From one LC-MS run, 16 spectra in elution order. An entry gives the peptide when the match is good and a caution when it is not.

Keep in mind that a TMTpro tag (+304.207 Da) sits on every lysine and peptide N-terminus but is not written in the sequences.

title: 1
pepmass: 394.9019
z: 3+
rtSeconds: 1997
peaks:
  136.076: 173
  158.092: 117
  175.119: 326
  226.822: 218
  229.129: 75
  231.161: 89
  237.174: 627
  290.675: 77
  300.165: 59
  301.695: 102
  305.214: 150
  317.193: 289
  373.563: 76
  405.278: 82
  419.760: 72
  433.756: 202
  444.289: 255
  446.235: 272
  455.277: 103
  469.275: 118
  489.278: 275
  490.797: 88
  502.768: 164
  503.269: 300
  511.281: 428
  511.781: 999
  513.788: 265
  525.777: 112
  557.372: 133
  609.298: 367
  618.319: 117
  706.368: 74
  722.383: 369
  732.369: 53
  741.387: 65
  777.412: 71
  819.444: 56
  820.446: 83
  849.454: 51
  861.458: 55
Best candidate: RIYEAAR, probability 0.99
Modified residues: only the fixed ones
Cleavages seen: 6 of 6
Precursor neutral mass: 1181.684 Da
Stretches of unproven order: none
Ion assignments:
immonium Y	136.076
y1-NH3	158.092
y1	175.119
y2-NH3	229.129
b1++	231.161
y3-NH3	300.165
tag ion	305.214
y3	317.193
b4++	433.756
y4	446.235
b5++	469.275
b2-NH3	557.372
y5	609.298
y6	722.383

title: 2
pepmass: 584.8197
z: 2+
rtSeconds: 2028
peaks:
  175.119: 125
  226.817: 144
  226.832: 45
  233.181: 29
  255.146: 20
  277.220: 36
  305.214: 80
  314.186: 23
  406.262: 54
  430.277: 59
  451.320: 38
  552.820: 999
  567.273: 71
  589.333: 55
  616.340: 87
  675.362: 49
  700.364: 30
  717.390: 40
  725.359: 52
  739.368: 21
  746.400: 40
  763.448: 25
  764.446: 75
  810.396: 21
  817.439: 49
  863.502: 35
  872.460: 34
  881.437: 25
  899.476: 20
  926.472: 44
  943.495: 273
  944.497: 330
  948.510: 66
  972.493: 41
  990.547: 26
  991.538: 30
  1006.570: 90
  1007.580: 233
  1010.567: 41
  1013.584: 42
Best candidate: M(ox)TGEAALR, probability 0.90
Modified residues: oxidation on M1
Cleavages seen: 6 of 7
Precursor neutral mass: 1167.625 Da
Stretches of unproven order: G3-E4
Ion assignments:
y1	175.119
tag ion	305.214
y4	430.277
p-CH4SO++	552.820
y6	616.340
b4-CH4SO	675.362
y7-NH3	700.364
y7	717.390
b4	739.368
b5-CH4SO	746.400
b5	810.396
b6-CH4SO	817.439
b6	881.437

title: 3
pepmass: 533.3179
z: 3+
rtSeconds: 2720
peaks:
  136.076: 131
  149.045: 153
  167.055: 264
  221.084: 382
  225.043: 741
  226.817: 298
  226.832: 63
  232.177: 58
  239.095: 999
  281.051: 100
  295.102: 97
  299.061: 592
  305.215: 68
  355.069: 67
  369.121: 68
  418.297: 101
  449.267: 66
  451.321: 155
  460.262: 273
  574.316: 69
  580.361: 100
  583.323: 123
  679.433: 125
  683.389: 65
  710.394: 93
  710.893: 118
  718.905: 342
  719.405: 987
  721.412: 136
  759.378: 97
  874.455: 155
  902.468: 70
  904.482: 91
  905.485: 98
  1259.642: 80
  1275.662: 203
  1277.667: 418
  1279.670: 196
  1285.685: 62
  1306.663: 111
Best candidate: LTREDVEK, probability 0.45; else ITREDVEK, probability 0.45
Precursor neutral mass: 1596.932 Da
Ion assignments (top candidate):
tag ion	305.215
b1	418.297
y1	451.321
b5++	460.262
b7++	574.316
y2	580.361
y3	679.433
y5-H2O	905.485

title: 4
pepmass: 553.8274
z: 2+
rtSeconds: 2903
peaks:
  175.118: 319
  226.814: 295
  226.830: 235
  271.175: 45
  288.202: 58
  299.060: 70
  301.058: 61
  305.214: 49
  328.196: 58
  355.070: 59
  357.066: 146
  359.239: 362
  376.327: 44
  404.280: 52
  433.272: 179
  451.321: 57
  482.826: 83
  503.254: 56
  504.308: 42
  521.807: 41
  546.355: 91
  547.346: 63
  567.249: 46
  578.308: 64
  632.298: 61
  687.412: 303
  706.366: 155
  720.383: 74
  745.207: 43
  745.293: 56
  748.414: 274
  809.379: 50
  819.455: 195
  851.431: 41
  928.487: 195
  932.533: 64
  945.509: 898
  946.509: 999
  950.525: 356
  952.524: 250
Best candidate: QLSDALR, probability 0.45; else QISDALR, probability 0.20
Precursor neutral mass: 1105.640 Da
Ion assignments (top candidate):
y1	175.118
y2-NH3	271.175
y2	288.202
tag ion	305.214
y3	359.239
b1	433.272
b2	546.355
b4	748.414
b5	819.455
b6	932.533

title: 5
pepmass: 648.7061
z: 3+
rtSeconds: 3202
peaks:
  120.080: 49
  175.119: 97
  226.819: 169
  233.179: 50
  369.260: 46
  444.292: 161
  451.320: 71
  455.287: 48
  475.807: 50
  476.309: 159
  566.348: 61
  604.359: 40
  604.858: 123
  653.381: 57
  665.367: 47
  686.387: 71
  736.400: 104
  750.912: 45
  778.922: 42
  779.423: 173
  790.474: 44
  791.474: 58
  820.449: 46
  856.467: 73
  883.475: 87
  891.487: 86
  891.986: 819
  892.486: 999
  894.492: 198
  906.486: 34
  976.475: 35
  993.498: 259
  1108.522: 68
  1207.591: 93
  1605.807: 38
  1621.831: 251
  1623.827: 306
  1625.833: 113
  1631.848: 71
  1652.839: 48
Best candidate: KVDQEYEGIVR, probability 0.99
Modified residues: only the fixed ones
Cleavages seen: 8 of 10
Precursor neutral mass: 1943.096 Da
Stretches of unproven order: Q4-E5, I9-V10
Ion assignments:
y1	175.119
b1++	369.260
y4	444.292
b3++	476.309
b5++	604.858
b6++	686.387
y6	736.400
b7++	750.912
b8++	779.423
y8-NH3	976.475
y8	993.498
y9	1108.522
y10	1207.591

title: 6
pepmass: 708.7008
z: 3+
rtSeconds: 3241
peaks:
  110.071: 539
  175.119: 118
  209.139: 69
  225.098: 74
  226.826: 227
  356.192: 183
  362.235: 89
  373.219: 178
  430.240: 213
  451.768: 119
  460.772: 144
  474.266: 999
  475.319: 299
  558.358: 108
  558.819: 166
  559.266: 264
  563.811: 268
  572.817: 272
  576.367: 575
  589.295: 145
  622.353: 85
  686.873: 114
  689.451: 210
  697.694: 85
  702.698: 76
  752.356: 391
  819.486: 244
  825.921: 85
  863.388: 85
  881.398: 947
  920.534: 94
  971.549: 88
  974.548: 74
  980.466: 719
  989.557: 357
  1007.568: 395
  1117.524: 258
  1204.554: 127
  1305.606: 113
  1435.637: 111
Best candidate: no reliable match
Precursor neutral mass: 2123.081 Da

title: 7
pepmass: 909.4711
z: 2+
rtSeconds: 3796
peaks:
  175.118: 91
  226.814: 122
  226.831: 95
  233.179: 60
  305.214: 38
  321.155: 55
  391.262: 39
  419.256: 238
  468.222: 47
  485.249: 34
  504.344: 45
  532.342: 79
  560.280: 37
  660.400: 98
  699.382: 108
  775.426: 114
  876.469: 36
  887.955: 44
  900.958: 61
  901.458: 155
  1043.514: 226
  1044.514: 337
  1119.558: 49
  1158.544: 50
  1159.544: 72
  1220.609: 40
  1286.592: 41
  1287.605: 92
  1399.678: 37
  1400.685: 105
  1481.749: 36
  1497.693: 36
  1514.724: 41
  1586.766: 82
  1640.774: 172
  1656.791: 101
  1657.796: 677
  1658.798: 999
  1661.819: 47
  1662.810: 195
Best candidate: NIQDTNETLFYR, probability 0.99
Modified residues: only the fixed ones
Cleavages seen: 9 of 11
Precursor neutral mass: 1816.928 Da
Stretches of unproven order: N6-E7, F10-Y11
Ion assignments:
y1	175.118
tag ion	305.214
y2-NH3	321.155
a1	391.262
b1	419.256
y3-NH3	468.222
y3	485.249
a2	504.344
b2	532.342
b3	660.400
y5	699.382
b4	775.426
b5	876.469
p-NH3++	900.958
y8	1043.514
b7	1119.558
y9	1158.544
y9 M+1	1159.544
b8	1220.609
y10	1286.592
y11	1399.678

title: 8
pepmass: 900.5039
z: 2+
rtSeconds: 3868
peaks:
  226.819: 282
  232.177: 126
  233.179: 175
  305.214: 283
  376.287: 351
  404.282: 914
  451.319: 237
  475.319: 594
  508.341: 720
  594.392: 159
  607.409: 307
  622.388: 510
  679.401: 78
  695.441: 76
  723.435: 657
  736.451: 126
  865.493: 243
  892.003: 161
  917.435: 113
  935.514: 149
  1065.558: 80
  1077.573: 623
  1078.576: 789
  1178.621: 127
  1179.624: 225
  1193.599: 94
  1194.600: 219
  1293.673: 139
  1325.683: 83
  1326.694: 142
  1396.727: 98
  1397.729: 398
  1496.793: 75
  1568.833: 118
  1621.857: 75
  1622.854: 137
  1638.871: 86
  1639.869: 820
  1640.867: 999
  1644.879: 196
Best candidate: VAFTPDEEVGK, probability 0.99
Modified residues: only the fixed ones
Cleavages seen: 9 of 10
Precursor neutral mass: 1798.993 Da
Stretches of unproven order: P5-D6
Ion assignments:
tag ion	305.214
a1	376.287
b1	404.282
y1	451.319
b2	475.319
y2	508.341
a3	594.392
y3	607.409
b3	622.388
a4	695.441
b4	723.435
y4	736.451
y5	865.493
b6	935.514
y7	1077.573
y7 M+1	1078.576
y8	1178.621
b8	1193.599
y9	1325.683
y10	1396.727

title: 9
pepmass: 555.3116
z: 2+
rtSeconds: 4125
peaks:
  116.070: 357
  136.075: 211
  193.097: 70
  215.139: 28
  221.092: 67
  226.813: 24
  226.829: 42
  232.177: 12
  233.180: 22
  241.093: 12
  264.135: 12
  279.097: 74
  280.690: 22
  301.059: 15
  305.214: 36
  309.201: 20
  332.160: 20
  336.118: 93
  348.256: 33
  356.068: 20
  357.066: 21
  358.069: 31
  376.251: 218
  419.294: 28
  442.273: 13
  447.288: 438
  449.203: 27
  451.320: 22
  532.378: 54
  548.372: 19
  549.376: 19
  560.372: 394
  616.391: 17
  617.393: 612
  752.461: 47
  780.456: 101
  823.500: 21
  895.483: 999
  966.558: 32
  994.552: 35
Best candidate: AALGYDVP, probability 0.99
Modified residues: only the fixed ones
Cleavages seen: 7 of 7
Precursor neutral mass: 1108.609 Da
Stretches of unproven order: none
Ion assignments:
y1	116.070
immonium Y	136.075
internal GY-CO	193.097
y2	215.139
internal GY	221.092
internal YD	279.097
tag ion	305.214
internal GYD	336.118
a1	348.256
b1	376.251
a2	419.294
b2	447.288
internal LGYD	449.203
a3	532.378
b3	560.372
b4	617.393
a5	752.461
b5	780.456
b6	895.483
a7	966.558
b7	994.552

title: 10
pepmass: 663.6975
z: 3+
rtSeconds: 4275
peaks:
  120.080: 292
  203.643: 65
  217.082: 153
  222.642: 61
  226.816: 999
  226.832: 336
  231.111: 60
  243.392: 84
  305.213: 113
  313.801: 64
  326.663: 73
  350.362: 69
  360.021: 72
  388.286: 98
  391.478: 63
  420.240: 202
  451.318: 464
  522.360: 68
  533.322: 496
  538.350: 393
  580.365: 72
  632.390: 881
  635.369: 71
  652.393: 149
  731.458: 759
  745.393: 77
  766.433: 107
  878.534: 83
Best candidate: DLVVFTDENNSK, probability 0.99
Modified residues: only the fixed ones
Cleavages seen: 9 of 11
Precursor neutral mass: 1988.071 Da
Stretches of unproven order: T6-E8
Ion assignments:
immonium F	120.080
internal TD	217.082
tag ion	305.213
b1	420.240
y1	451.318
b2	533.322
y2	538.350
b3	632.390
y3-NH3	635.369
y3	652.393
b4	731.458
y4	766.433
b5	878.534

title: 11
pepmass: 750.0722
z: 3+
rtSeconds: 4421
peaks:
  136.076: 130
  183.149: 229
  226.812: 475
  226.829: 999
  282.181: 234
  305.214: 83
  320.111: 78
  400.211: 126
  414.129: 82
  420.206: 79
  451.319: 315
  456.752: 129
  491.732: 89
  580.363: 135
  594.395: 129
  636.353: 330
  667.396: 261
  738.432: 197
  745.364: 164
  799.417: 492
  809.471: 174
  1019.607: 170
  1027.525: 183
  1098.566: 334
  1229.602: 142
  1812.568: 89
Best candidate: TTEYIDAMPIAASEK, probability 0.99
Modified residues: only the fixed ones
Cleavages seen: 10 of 14
Precursor neutral mass: 2247.195 Da
Stretches of unproven order: T1-E3, I5-D6, P9-I10
Ion assignments:
immonium Y	136.076
internal PIA	282.181
tag ion	305.214
y1	451.319
y2	580.363
b3	636.353
y3	667.396
y4	738.432
b4	799.417
y5	809.471
y7	1019.607
b6	1027.525
b7	1098.566
b8	1229.602

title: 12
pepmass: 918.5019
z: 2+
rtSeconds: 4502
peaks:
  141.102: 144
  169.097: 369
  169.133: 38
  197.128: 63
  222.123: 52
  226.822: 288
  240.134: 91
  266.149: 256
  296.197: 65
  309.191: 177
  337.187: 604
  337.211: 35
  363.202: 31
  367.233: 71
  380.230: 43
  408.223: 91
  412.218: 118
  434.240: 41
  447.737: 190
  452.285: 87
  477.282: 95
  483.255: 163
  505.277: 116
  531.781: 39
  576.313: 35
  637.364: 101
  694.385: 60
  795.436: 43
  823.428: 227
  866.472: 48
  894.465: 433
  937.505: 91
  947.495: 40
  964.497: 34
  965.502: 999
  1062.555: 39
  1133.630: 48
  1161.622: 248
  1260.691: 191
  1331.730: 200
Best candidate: unidentified
Precursor neutral mass: 1834.989 Da

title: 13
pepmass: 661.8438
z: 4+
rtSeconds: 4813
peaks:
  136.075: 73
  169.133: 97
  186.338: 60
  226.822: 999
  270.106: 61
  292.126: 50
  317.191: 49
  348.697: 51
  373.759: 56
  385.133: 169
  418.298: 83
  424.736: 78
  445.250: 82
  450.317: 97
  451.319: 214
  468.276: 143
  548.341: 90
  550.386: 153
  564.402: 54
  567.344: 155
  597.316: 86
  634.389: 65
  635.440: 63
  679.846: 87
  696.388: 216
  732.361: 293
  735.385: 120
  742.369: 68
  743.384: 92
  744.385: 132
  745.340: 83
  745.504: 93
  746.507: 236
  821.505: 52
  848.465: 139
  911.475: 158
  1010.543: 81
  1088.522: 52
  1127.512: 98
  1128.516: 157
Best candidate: YVESQVYQGVVENLASEQAAR, probability 0.90
Modified residues: only the fixed ones
Cleavages seen: 9 of 20
Precursor neutral mass: 2643.346 Da
Stretches of unproven order: S4-Q5, Y7-V11, E12-L14, A15-E17, A19-R21
Ion assignments:
immonium Y	136.075
y3	317.191
y4	445.250
b1	468.276
b2	567.344
b3	696.388
y7	732.361
b5	911.475
b6	1010.543
y10	1088.522

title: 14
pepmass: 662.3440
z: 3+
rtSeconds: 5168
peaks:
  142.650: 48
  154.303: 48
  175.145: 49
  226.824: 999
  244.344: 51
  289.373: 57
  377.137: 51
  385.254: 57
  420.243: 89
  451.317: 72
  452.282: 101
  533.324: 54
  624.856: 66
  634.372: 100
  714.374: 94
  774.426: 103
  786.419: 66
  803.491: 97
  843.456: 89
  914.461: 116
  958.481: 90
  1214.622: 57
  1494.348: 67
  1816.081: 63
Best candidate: FFDAELDEESIRPI, probability 0.90
Modified residues: only the fixed ones
Cleavages seen: 6 of 13
Precursor neutral mass: 1984.010 Da
Stretches of unproven order: F2-D3, A4-E5, E8-I11, R12-I14
Ion assignments:
y3	385.254
b1	452.282
b3	714.374
y7	843.456
b5	914.461
y8	958.481

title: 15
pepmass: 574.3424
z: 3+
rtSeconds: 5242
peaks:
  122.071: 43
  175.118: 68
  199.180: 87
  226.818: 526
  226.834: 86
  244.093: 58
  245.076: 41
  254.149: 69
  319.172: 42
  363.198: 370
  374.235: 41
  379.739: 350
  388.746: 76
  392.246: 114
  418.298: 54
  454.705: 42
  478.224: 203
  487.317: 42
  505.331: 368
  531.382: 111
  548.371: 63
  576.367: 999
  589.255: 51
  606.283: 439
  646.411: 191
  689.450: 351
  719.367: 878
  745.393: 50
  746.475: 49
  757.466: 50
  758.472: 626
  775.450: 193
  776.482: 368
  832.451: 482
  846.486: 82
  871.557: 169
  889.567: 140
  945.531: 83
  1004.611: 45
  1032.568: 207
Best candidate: SLAISLILQDTSR, probability 0.99
Modified residues: only the fixed ones
Cleavages seen: 11 of 12
Precursor neutral mass: 1720.005 Da
Stretches of unproven order: T11-S12
Ion assignments:
y1	175.118
internal QD	244.093
y3	363.198
b1	392.246
y4	478.224
b2-H2O	487.317
b2	505.331
a3	548.371
b3	576.367
y5-NH3	589.255
y5	606.283
b4	689.450
y6	719.367
b5-H2O	758.472
b5	776.482
y7	832.451
b6-H2O	871.557
b6	889.567
y8	945.531
y9	1032.568

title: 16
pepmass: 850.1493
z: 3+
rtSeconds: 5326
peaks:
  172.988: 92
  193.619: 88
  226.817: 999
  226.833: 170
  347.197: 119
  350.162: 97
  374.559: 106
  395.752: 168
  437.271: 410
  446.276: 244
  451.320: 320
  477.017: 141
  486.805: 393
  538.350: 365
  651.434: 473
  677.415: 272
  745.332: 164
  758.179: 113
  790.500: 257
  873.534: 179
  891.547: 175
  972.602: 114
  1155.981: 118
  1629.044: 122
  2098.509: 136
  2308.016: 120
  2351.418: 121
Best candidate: TASLITVFSVSEDGSVLSK, probability 0.90
Modified residues: only the fixed ones
Cleavages seen: 6 of 18
Precursor neutral mass: 2547.426 Da
Stretches of unproven order: T1-L4, V7-V16
Ion assignments:
y1	451.320
y2	538.350
y3	651.434
b4	677.415
b5	790.500
b6-H2O	873.534
b6	891.547
b7-H2O	972.602

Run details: Digestion protease: trypsin. The data come from Orbitrap Fusion Lumos.